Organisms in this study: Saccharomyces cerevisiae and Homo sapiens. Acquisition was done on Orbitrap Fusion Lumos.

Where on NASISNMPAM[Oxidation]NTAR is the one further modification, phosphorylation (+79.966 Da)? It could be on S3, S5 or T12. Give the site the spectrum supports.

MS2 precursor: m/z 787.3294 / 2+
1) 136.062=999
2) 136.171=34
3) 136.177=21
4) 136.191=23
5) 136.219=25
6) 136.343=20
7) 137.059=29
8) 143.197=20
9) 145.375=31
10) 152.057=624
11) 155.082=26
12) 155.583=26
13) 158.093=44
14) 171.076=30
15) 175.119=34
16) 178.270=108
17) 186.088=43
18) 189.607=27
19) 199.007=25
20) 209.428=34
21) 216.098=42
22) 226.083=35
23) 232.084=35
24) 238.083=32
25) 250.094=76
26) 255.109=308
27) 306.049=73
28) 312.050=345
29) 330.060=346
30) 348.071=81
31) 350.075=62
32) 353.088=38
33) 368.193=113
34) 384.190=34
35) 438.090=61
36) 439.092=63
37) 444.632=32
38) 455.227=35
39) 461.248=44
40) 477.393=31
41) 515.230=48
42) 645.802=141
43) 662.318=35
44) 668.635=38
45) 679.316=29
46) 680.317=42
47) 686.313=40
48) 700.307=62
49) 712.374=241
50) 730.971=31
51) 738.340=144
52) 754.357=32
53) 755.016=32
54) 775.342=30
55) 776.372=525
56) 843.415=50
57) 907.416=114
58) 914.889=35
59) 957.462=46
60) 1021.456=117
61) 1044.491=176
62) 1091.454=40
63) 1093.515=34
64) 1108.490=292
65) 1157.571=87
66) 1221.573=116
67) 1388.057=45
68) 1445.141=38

The peptide is NAS[Phospho]ISNMPAM[Oxidation]NTAR; the site is S3. The fragment evidence, b3+ at 353.088, y10+ at 1108.490 and y11+ at 1221.573, agrees with S3 but not with S5. On the basis of y7+ at 776.372, y9+ at 1021.456 and y10+ at 1108.490, the site that fits is S3, not T12.

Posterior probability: 99%
Fragment ions:
776.372	y7+
255.109	b3-H3PO4+
1108.490	y10+
712.374	y7-CH4SO+
1044.491	y10-CH4SO+
738.340	precursor-H3PO4++
645.802	y12-H3PO4++
1021.456	y9+
1221.573	y11+
907.416	y8+
368.193	b4-H3PO4+
1157.571	y11-CH4SO+
700.307	b7-H3PO4+
843.415	y8-CH4SO+
957.462	y9-CH4SO+
461.248	y4+
158.093	a2+
186.088	b2+
1091.454	y10-NH3+
353.088	b3+
455.227	b5-H3PO4+
175.119	y1+
679.316	y6+